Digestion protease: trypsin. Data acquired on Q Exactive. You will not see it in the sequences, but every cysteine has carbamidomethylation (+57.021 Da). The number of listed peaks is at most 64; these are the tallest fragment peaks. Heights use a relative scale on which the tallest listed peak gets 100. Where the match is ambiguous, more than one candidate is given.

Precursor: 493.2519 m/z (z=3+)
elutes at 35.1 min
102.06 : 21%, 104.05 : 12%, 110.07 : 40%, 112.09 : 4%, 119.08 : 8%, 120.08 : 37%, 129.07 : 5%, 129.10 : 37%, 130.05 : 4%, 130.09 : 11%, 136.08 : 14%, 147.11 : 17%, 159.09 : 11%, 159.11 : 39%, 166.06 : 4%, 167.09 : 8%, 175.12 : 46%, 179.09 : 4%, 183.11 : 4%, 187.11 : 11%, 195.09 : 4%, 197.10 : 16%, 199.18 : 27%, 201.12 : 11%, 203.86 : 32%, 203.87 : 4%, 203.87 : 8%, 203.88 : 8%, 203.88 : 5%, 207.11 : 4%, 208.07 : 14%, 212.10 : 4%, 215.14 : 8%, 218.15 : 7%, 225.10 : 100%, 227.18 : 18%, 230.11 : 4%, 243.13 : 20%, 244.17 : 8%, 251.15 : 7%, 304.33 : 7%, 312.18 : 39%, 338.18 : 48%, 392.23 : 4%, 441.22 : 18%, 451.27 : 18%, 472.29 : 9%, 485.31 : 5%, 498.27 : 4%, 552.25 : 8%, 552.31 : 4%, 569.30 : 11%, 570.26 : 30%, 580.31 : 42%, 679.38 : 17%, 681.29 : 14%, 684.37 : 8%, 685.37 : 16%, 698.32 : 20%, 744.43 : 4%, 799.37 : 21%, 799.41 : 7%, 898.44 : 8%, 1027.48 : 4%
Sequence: SHILEVTQEEHR, 99%
Modified residues: none; Calculated monoisotopic mass: 1476.7321 Da; Mass error: +1.2 ppm; Share of listed intensity explained: 62%; Cleavages seen: 10 of 11; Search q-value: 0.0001; Measured neutral mass: 1476.734 Da
Marked peaks:
- 225.10: b(2)
- 338.18: b(3)
- 175.12: y(1)
- 580.31: b(5)
- 110.07: imm H
- 312.18: y(2)
- 570.26: y(4)
- 199.18: IL-28 internal
- 102.06: imm E
- 799.37: y(6)
- 698.32: y(5)
- 243.13: LE internal
- 227.18: IL internal
- 441.22: y(3)
- 451.27: b(4)
- 679.38: b(6)
- 197.10: a(2)
- 681.29: y(5)-17
- 201.12: VT internal
- 898.44: y(7)
- 552.25: y(4)-18
- 215.14: LE-28 internal
- 251.15: HI internal
- 183.11: VT-18 internal
- 552.31: a(5)
- 230.11: TQ internal
- 212.10: TQ-18 internal
- 1027.48: y(8)
- 112.09: imm R-17